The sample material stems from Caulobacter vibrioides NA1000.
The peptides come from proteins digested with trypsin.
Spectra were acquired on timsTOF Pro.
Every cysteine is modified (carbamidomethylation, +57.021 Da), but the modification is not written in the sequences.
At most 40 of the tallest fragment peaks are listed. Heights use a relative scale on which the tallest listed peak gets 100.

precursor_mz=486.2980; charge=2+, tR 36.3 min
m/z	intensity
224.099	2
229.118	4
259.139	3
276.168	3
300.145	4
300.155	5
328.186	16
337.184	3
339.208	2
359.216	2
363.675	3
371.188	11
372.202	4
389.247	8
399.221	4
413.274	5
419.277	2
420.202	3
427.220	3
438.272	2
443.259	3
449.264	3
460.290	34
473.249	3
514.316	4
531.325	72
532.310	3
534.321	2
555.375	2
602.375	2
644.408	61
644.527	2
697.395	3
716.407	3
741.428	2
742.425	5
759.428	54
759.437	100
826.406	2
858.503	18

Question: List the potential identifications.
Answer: LVDIAAITR
Probability correct: 0.99

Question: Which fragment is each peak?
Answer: 229.118 (int. DI), 259.139 (y2-NH3), 276.168 (y2), 300.155 (int. DIA), 328.186 (b3), 389.247 (y3), 399.221 (int. VDIA), 443.259 (y4-NH3), 460.290 (y4), 531.325 (y5), 644.408 (y6), 741.428 (y7-H2O), 759.437 (y7), 858.503 (y8)

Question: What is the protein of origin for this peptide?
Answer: L-methionine gamma-lyase (CCNA_03271, A0A0H3CCV9), residues 164 to 172.

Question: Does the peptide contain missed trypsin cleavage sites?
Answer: No site was missed.

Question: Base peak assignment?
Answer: m/z 759.437 = y7; the last 7 residues (DIAAITR), charge 1+.